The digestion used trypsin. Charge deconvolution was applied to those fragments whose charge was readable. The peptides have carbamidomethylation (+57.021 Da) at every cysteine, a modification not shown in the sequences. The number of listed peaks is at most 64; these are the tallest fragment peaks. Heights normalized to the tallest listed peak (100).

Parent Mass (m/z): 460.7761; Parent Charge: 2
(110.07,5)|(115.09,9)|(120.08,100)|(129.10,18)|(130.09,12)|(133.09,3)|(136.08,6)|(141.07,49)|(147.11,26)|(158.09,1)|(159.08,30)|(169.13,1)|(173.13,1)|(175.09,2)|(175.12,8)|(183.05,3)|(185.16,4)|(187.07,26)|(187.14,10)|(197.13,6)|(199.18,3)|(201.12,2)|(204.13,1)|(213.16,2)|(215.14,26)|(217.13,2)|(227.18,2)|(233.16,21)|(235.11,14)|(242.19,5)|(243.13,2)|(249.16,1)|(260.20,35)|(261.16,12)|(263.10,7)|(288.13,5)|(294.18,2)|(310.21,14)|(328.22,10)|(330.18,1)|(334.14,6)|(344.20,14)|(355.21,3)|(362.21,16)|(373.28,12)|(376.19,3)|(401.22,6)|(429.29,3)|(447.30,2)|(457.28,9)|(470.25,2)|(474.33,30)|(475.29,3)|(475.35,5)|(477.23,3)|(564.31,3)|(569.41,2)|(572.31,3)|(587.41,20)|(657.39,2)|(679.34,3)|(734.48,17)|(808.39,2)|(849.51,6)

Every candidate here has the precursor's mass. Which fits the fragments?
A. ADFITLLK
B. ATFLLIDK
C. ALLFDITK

A, peptide ADFITLLK.

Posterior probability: 99%
Fragment annotation: y1 (147.11); y2 (260.20); y3 (373.28); y4 (474.33); y5 (587.41); y6 (734.48); y7 (849.51); b2 (187.07); b3 (334.14); y1-18 (129.10); y1-17 (130.09); y2-18 (242.19); y5-18 (569.41); a2 (159.08); internal IT-28 (187.14); internal IT-18 (197.13); internal LL-28 (199.18); internal IT (215.14); internal LL (227.18); internal FI-28 (233.16); internal DF-28 (235.11); internal FI (261.16); internal DF (263.10); internal ITL-18 (310.21); internal ITL (328.22); internal FIT-18 (344.20); internal FIT (362.21); internal DFI (376.19); internal DFIT (477.23); immonium F (120.08)